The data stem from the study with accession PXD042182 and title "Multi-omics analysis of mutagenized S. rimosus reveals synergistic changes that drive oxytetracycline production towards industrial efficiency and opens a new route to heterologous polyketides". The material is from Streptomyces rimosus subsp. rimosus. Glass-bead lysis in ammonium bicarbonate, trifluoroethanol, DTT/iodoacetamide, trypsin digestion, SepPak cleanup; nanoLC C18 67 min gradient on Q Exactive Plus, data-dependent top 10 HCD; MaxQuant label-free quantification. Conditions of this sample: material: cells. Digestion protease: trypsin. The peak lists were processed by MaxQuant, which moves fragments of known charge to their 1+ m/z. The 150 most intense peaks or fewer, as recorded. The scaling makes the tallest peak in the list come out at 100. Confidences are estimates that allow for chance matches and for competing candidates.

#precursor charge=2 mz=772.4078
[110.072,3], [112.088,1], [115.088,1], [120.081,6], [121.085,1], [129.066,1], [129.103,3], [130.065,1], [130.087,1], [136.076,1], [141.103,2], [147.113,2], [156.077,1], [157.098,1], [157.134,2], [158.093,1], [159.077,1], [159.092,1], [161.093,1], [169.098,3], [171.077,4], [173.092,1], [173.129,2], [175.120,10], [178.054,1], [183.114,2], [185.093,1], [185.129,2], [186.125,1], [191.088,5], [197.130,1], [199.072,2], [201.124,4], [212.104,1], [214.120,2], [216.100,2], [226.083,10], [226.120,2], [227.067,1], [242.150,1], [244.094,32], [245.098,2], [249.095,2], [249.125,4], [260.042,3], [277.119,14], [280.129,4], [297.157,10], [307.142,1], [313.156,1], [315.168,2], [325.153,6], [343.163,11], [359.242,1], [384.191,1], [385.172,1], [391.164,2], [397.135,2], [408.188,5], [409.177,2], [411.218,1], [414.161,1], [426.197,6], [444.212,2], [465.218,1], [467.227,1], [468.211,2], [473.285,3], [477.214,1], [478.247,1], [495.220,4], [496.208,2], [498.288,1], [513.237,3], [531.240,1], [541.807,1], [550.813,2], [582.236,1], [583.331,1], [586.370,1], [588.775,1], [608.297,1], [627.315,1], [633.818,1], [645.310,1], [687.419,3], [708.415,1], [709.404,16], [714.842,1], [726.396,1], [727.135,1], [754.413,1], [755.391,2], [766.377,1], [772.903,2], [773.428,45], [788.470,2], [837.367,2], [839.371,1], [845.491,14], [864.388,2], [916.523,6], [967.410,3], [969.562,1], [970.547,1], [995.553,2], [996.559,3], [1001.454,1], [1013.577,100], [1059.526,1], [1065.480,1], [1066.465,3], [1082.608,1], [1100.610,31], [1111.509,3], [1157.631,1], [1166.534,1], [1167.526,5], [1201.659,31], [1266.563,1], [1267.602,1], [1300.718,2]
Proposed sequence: ENVTSPAGTTINAIR
Confidence: very strong
Mods: none
Chemical formula: C64H110N20O24
Matched intensity: 61%
Protein: Pyrroline-5-carboxylate reductase (proC1, A0ABY3Z0K5)
Assignments: 112.09 Imm-R-NH3; 129.07 internal-AG; 141.10 internal-PA-CO; 157.10 internal-SP-CO; 157.13 internal-AI-CO; 158.09 y1-NH3; 159.08 internal-GT; 169.10 internal-PA; 173.13 internal-VT-CO; 175.12 y1; 183.11 internal-VT-H2O; 185.09 internal-SP; 185.13 internal-AI; 186.13 internal-NV-CO; 201.12 internal-VT; 214.12 internal-NV; 216.10 a2; 226.08 b2-H2O; 226.12 internal-PAG; 227.07 b2-NH3; 244.09 b2; 245.10 b2 isotope; 315.17 a3; 325.15 b3-H2O; 343.16 b3; 359.24 y3; 426.20 b4-H2O; 444.21 b4; 473.29 y4; 498.29 y10-H2O++; 513.24 b5-H2O; 531.24 b5; 541.81 y11-H2O++; 550.81 y11++; 586.37 y5; 687.42 y6; 788.47 y7; 845.49 y8; 916.52 y9; 996.56 y10-NH3; 1013.58 y10; 1082.61 y11-H2O; 1100.61 y11; 1201.66 y12; 1300.72 y13